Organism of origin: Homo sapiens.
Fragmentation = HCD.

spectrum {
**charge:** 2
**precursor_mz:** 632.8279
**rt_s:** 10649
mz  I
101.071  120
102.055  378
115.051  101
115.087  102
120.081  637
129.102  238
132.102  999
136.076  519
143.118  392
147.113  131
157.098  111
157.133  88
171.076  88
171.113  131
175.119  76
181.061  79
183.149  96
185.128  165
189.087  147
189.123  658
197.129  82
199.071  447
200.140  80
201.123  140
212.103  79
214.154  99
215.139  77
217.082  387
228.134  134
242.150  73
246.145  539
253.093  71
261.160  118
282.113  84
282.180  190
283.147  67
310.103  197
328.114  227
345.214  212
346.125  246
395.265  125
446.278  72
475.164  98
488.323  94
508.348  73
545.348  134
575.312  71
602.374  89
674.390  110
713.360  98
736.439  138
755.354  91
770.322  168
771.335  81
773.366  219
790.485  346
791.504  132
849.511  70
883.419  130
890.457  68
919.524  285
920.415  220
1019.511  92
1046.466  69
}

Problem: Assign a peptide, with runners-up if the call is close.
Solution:
  (ac)-SSEEGKLFVGGL, probability 99%

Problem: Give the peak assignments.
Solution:
132.102: y1
189.123: y2
246.145: y3
345.214: y4
790.485: y8
919.524: y9
217.082: b2
346.125: b3
475.164: b4
773.366: b7
1019.511: b9
171.113: y2-H2O
228.134: y3-H2O
199.071: b2-H2O
328.114: b3-H2O
755.354: b7-H2O
102.055: a1
189.087: a2
115.051: internal GG
129.102: internal VG-CO
157.098: internal VG
261.160: internal LF
446.278: internal GKLF
488.323: internal KLFV
120.081: immonium F

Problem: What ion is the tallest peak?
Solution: Assignment for m/z 132.102: y1, i.e. the last residue (L), charge 1+.

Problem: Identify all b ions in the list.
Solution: b2, b3, b4, b7 and b9.

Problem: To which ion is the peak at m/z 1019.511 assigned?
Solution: At m/z 1019.511: b9, corresponding to the first 9 residues (SSEEGKLFV), charge 1+.